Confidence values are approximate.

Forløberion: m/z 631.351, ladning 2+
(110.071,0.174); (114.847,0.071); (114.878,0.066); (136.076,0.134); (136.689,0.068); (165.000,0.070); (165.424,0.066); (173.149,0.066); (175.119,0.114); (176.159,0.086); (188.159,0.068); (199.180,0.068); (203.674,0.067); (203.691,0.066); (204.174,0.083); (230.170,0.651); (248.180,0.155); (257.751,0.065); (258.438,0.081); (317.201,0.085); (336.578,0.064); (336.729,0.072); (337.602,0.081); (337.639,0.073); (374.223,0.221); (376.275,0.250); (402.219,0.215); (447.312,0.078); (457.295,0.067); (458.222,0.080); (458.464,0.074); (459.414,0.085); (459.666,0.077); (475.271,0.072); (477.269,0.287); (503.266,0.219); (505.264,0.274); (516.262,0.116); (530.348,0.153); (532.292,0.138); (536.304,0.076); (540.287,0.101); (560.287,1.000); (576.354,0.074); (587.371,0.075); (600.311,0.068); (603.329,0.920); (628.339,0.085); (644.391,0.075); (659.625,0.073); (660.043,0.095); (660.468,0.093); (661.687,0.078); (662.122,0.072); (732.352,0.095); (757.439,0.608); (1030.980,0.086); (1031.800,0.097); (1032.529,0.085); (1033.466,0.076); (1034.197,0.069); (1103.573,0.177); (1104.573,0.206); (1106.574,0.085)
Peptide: [+229.1629]-SGMP[+15.9949]GGPGK[+229.1629]
Est. probability: 99%
Formula: C48[13C]8H94N12[15N]2O16S
Protein: Collagen alpha-1(XVI) chain (Col16a1, Q8BLX7)
Taxon: Mus musculus
Measured neutral mass: 1260.687 Da
Order not fixed by the main ion series: P7-G8
Assignments:
mz,ion
230.170,cleaved tag
757.439,y6
477.269,a3
505.264,b3
376.275,y1
374.223,b2
530.348,y3
732.352,b6
317.201,b1
644.391,y5
587.371,y4

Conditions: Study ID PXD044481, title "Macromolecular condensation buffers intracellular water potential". The sample derives from Mus musculus. Protease for the digest: trypsin. Fragment spectra were generated by HCD and measured on Q Exactive.